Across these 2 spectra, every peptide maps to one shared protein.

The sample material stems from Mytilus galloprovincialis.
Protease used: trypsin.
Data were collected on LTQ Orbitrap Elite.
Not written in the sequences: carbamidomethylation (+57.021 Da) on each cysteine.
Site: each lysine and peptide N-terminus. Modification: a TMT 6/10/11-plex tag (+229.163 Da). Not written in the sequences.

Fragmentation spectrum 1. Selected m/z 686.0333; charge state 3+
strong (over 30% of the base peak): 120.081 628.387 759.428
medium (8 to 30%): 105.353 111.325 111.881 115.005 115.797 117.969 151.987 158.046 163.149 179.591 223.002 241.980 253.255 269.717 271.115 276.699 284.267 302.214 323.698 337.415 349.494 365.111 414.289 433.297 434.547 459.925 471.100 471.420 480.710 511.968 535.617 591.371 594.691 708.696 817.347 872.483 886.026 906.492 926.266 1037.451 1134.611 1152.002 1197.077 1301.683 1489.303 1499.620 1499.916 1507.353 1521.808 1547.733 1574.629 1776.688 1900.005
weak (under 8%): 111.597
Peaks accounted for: 433.297 is y2 +GK; 591.371 is y4 +GT; 414.289 is b2 +AL; 628.387 is b4 +VD; 759.428 is b5 +M; 906.492 is b6 +F; 1134.611 is b8 +LD; 120.081 is immonium F
Proposed peptides:
* ALVDMFLDMEAGTGK	near certain, 99%

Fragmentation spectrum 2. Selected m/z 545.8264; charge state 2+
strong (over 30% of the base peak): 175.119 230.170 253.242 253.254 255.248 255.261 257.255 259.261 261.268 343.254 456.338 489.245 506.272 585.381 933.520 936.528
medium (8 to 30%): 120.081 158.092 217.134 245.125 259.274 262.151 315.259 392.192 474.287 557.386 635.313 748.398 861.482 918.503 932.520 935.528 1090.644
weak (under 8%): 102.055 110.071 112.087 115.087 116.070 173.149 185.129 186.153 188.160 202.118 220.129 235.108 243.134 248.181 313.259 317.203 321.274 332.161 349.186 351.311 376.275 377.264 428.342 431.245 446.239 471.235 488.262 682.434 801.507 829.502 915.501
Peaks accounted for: 175.119 is y1 +R; 262.151 is y2 +S; 506.272 is y4 +PF; 635.313 is y5 +E; 748.398 is y6 +I; 343.254 is b1 +I; 456.338 is b2 +I; 585.381 is b3 +E; 682.434 is b4 +P; 829.502 is b5 +F; 158.092 is y1-NH3; 245.125 is y2-NH3; 392.192 is y3-NH3; 488.262 is y4-H2O; 489.245 is y4-NH3; 315.259 is a1; 428.342 is a2; 557.386 is a3; 801.507 is a5; 1090.644 is prec; 332.161 is int. PFS; 102.055 is immonium E; 112.087 is immonium R-NH3; 120.081 is immonium F; 230.170 is whole tag
Proposed peptides:
* IIEPFSR	near certain, 99%

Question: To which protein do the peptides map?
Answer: 26S proteasome regulatory subunit N6 (MGAL_10B067305, A0A8B6CCJ8).

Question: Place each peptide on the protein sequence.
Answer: ALVDMFLDMEAGTGK (87-101), IIEPFSR (334-340).

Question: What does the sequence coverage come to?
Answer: Coverage: 22 of 418 residues, 5%.